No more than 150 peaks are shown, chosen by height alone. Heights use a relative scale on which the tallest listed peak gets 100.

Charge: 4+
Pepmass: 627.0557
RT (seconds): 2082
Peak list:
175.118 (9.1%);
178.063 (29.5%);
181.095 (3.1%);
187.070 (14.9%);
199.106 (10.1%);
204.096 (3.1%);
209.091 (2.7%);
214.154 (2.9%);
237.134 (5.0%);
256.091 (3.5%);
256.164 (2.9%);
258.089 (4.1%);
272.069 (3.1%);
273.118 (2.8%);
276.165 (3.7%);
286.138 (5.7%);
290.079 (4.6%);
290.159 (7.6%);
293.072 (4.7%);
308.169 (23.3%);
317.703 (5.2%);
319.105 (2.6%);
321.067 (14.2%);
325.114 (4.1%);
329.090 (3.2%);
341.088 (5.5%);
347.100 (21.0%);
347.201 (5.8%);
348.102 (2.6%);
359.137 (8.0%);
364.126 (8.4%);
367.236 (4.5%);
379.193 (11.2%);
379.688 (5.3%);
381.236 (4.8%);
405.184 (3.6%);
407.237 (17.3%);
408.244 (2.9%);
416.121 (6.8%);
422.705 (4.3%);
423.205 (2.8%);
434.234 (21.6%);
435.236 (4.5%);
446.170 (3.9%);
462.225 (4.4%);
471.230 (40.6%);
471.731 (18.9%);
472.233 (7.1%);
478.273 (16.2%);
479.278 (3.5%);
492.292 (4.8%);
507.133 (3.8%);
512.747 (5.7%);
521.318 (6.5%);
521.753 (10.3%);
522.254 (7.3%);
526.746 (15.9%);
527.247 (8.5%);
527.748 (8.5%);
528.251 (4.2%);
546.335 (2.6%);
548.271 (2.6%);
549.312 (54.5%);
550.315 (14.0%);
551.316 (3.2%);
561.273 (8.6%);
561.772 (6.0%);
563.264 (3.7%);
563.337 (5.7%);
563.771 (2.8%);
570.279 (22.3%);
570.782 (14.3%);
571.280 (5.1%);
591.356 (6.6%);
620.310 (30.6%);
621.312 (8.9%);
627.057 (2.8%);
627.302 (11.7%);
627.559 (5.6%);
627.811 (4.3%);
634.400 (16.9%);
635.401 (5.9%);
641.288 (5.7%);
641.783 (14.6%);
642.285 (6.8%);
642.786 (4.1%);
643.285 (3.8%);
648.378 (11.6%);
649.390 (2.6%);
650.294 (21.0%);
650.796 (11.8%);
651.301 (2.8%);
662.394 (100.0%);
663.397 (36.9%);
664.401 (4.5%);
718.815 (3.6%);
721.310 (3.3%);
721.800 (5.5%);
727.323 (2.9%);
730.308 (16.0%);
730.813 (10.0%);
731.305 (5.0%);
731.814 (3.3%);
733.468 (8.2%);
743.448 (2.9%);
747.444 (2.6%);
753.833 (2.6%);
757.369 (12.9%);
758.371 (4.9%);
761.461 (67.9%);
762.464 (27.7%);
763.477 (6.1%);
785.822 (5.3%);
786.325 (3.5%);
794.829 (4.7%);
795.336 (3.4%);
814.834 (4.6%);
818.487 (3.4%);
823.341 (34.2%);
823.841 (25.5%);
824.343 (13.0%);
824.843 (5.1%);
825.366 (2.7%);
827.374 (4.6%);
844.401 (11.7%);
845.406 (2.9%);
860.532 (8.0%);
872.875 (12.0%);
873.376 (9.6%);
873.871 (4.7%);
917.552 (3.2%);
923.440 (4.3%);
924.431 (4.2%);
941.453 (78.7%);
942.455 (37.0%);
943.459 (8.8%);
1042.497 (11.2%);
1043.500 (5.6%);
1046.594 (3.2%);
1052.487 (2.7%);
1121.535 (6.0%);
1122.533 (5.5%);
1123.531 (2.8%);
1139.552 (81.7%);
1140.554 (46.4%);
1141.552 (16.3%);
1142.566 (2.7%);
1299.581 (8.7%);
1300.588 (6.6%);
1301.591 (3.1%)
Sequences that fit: {"GIHVAALVVGEC[+57.0215]C[+57.0215]PTPSHWSATR": "99%"}
Formula: C108H169N33O32S2
Bond coverage: 20 of 22
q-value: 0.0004
Protein match: Multifunctional protein CAD (CAD, P27708)
Residues: 80-102
Termini: one end was not made by the enzyme
Order taken from the database: G1-H3
Annotation: 175.118 y1, 181.095 PT-H2O internal, 187.070 GE internal, 199.106 PT internal, 237.134 HV internal, 256.164 AAL internal, 258.089 C[+57.0215]P internal, 272.069 EC[+57.0215]-H2O internal, 276.165 y2, 286.138 VGE internal, 290.079 EC[+57.0215] internal, 290.159 b3-H2O, 293.072 C[+57.0215]C[+57.0215]-CO internal, 308.169 b3, 321.067 C[+57.0215]C[+57.0215] internal, 329.090 GEC[+57.0215]-H2O internal, 347.100 GEC[+57.0215] internal, 347.201 y3, 348.102 GEC[+57.0215] internal M+1, 359.137 C[+57.0215]PT internal, 381.236 b8^2, 407.237 b4, 408.244 b4 M+1, 422.705 y7^2, 423.205 y7^2 M+1, 434.234 y4, 435.236 y4 M+1, 446.170 VGEC[+57.0215] internal, 462.225 y8-H2O^2, 471.230 y8^2, 471.731 y8^2 M+1, 472.233 y8^2 M+2, 478.273 b5, 479.278 b5 M+1, 507.133 GEC[+57.0215]C[+57.0215] internal, 512.747 y9-H2O^2, 521.318 a6, 521.753 y9^2, 522.254 y9^2 M+1, 549.312 b6, 550.315 b6 M+1, 551.316 b6 M+2, 561.273 y10-H2O^2, 561.772 y10-H2O^2 M+1, 570.279 y10^2, 570.782 y10^2 M+1, 571.280 y10^2 M+2, 620.310 y5, 621.312 y5 M+1, 627.057 parent^4, 634.400 a7, 635.401 a7 M+1, 641.288 y11-H2O^2, 641.783 y11-NH3^2, 642.285 y11-NH3^2 M+1, 642.786 y11-NH3^2 M+2, 643.285 y11-NH3^2 M+3, 650.294 y11^2, 650.796 y11^2 M+1, 651.301 y11^2 M+2, 662.394 b7, 663.397 b7 M+1, 664.401 b7 M+2, 721.310 y12-H2O^2, 721.800 y12-NH3^2, 730.308 y12^2, 730.813 y12^2 M+1, 733.468 a8, 743.448 b8-H2O, 757.369 y6, 758.371 y6 M+1, 761.461 b8, 762.464 b8 M+1, 785.822 y13-H2O^2, 786.325 y13-H2O^2 M+1, 794.829 y13^2, 795.336 y13^2 M+1, 814.834 y14-NH3^2, 823.341 y14^2, 823.841 y14^2 M+1, 824.343 y14^2 M+2, 824.843 y14^2 M+3, 827.374 y7-NH3, 844.401 y7, 845.406 y7 M+1, 860.532 b9, 872.875 y15^2, 873.376 y15^2 M+1, 873.871 y15^2 M+2, 917.552 b10, 923.440 y8-H2O, 924.431 y8-NH3, 941.453 y8, 942.455 y8 M+1, 943.459 y8 M+2, 1042.497 y9, 1043.500 y9 M+1, 1046.594 b11, 1121.535 y10-H2O, 1122.533 y10-H2O M+1, 1123.531 y10-H2O M+2, 1139.552 y10, 1140.554 y10 M+1, 1141.552 y10 M+2, 1299.581 y11, 1300.588 y11 M+1, 1301.591 y11 M+2

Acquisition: The sample material stems from Homo sapiens. Experimental condition: strain: HepG2; material: cell lysate; genotype: stable expression of FLAG-tagged CAD; treatment: pull-down with bait FLAG-CAD; extract: anti-FLAG M2 affinity purification, on-bead tryptic digest. Protein digestion was performed with trypsin. Mass spectrometer: Q Exactive. Fragmentation method: HCD.